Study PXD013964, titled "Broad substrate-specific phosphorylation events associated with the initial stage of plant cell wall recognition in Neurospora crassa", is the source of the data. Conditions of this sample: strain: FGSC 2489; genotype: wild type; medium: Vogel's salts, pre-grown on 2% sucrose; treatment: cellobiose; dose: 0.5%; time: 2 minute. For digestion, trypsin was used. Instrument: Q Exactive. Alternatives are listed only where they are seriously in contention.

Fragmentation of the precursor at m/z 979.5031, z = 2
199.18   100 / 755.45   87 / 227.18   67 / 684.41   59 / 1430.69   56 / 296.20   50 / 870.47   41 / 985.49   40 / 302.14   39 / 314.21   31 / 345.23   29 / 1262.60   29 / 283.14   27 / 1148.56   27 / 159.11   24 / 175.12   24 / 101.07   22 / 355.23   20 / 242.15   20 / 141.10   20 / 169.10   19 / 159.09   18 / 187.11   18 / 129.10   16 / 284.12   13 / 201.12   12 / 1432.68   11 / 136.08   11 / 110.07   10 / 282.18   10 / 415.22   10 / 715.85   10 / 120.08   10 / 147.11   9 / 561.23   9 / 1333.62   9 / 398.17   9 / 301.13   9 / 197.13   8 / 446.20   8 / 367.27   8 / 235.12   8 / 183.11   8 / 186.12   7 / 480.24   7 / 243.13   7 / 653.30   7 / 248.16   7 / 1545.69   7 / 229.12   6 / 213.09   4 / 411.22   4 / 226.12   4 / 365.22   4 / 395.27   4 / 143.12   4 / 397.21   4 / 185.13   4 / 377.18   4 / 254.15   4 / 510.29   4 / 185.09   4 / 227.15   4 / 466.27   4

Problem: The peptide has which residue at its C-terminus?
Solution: Arginine, i.e. R.

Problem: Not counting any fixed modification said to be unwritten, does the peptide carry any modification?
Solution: None to report.

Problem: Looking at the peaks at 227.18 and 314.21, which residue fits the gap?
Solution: Here the gap is 87.03, a match for serine (S) with its residue mass of 87.03.

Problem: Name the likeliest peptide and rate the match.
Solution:
* LLSVDPANYDDAPLEGIR (prob. 90%)

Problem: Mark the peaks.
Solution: 136.08 [imm(Y)] | 141.10 [int PA-CO] | 159.11 [int SV-CO] | 169.10 [int PA] | 175.12 [y(1)] | 183.11 [int LS-H2O] | 185.09 [int DP-CO] | 187.11 [int SV] | 199.18 [a(2)] | 201.12 [int LS] | 213.09 [int DP] | 227.18 [b(2)] | 243.13 [int LE] | 282.18 [int APL] | 283.14 [int PAN] | 284.12 [int DPA] | 296.20 [b(3)-H2O] | 302.14 [int SVD] | 314.21 [b(3)] | 345.23 [y(3)] | 395.27 [b(4)-H2O] | 397.21 [int DAPL] | 398.17 [int DPAN] | 415.22 [int LSVD] | 446.20 [int PANY] | 510.29 [b(5)-H2O] | 561.23 [int PANYD] | 684.41 [y(6)] | 715.85 [y(13)(2+)] | 755.45 [y(7)] | 870.47 [y(8)] | 985.49 [y(9)] | 1148.56 [y(10)] | 1262.60 [y(11)] | 1430.69 [y(13)]

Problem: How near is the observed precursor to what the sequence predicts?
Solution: From the calculated m/z, 979.4969, an error of +6.3 ppm follows.

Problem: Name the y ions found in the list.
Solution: y1, y3, y6, y7, y8, y9, y10, y11 and y13.